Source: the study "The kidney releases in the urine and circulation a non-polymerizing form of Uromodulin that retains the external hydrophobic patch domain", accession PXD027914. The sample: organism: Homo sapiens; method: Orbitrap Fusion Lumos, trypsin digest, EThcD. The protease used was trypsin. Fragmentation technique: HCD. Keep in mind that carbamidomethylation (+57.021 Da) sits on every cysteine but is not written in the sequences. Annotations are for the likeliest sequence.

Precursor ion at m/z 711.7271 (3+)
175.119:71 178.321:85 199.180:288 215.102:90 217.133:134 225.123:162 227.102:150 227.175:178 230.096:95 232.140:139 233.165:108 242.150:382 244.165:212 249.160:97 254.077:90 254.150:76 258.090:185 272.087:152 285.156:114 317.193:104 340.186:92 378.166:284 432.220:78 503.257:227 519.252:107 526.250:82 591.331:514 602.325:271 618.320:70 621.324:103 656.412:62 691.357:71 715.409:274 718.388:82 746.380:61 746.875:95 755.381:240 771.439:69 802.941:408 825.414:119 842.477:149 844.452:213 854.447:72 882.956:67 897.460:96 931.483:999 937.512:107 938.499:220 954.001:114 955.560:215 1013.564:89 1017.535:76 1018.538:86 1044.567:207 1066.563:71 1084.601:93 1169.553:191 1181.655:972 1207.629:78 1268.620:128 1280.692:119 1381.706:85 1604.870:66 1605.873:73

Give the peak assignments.
m/z 175.119: y1
m/z 232.140: y2
m/z 519.252: y5
m/z 618.320: y6
m/z 755.381: y7
m/z 854.447: y8
m/z 1169.553: y11
m/z 1268.620: y12
m/z 1381.706: y13
m/z 691.357: y13++
m/z 897.460: y17++
m/z 954.001: y18++
m/z 227.175: b2
m/z 746.380: y14-H2O++
m/z 746.875: y14-NH3++
m/z 199.180: a2

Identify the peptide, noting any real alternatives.
LILGNIQLVDEAVHVTADGR (99%)
Likely also present: VDYLSELVADAAR, charge 2, m/z 711.37; its peaks: b2 215.102, y3 317.193, b3 378.166, y4 432.220, y5 503.257, y6 602.325, y7 715.409, y8 844.452, y9 931.483, y10 1044.567, y11 1207.629